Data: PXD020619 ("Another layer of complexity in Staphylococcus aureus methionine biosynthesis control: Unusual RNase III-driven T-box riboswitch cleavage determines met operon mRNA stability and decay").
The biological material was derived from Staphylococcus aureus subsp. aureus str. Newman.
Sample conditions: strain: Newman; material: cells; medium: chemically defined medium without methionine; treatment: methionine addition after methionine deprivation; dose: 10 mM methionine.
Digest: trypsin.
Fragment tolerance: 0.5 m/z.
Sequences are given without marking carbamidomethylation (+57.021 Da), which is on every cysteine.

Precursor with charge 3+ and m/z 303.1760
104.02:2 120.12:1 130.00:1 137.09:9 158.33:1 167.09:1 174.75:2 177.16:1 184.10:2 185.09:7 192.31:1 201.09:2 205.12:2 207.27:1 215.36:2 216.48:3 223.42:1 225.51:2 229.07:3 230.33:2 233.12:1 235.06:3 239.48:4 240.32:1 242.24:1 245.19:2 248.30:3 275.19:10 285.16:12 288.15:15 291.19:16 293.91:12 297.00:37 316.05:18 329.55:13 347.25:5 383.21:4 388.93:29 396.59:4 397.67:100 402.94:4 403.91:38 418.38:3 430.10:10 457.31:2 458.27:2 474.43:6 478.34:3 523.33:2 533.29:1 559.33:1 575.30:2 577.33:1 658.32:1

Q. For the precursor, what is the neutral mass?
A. 906.506 Da, the result of (m/z minus 1.00728) times 3.

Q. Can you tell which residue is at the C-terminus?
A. R (arginine).

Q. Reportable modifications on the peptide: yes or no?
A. Yes; a heavy SILAC label on K2 and a heavy SILAC label on R7.

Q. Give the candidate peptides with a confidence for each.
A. LK[Label:13C(6)15N(2)]VENMR[Label:13C(6)15N(4)] 0.99

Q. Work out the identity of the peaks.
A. [(185.09, "y1"), (239.48, "b4^2"), (288.15, "b5-NH3^2 or b5-H2O^2"), (297.00, "b5^2"), (316.05, "y2"), (329.55, "y5^2"), (388.93, "y6-H2O^2"), (397.67, "y6^2"), (430.10, "y3"), (478.34, "b4")]

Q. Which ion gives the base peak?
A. The ion y6^2 gives the peak at m/z 397.67; it corresponds to the last 6 residues (KVENMR), charge 2+.

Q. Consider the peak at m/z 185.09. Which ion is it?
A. m/z 185.09 corresponds to y1, i.e. the last residue (R), charge 1+.

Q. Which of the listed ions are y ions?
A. y1, y2, y3, y5 and y6.